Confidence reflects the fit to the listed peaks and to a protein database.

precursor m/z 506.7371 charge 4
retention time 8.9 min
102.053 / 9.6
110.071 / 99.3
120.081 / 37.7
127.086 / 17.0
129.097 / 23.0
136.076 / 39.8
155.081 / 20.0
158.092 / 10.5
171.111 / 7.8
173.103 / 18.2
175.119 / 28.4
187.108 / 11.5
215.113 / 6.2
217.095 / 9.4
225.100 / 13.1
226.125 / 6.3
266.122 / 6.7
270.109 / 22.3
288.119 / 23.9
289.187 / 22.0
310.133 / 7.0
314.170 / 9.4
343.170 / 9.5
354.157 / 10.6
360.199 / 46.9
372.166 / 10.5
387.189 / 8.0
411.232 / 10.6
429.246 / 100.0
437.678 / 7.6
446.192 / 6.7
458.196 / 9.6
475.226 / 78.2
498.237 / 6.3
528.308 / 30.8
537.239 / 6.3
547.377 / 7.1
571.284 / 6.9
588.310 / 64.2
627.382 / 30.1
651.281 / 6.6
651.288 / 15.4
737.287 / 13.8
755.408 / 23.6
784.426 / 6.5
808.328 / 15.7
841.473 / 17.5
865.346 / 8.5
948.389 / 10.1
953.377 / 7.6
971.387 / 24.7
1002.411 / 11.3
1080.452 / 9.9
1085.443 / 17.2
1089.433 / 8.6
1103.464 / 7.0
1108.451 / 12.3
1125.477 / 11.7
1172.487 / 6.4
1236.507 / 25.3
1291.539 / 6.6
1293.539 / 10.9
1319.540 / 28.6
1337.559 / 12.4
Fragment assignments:
- y1 +R, 175.119
- y3 +NA, 360.199
- y4 +D, 475.226
- y5 +L, 588.310
- b3 +FSH, 372.166
- b7, 808.328
- b8 +Y, 971.387
- b9 +H, 1108.451
- b10 +Q, 1236.507
- b11 +T, 1337.559
- y1-17, 158.092
- y3-17, 343.170
- y4-17, 458.196
- y5-17, 571.284
- b2-18, 217.095
- b3-18, 354.157
- b8-18, 953.377
- b11-18, 1319.540
- a9, 1080.452
- SH internal, 225.100
- imm H, 110.071
- imm F, 120.081
- imm Y, 136.076
Sequences that fit:
1) FSHGSYEYHQTVLDNAR, 0.99
Modifications: none
Mass error: +0.4 ppm
Explained intensity: 50%
Bond coverage: 10 of 16
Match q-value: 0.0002
Observed mass: 2022.919 Da
Specificity: one end was not made by the enzyme
Residues the ladder does not order: F1-H3, G4-E7, N15-A16

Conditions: Digestion: trypsin.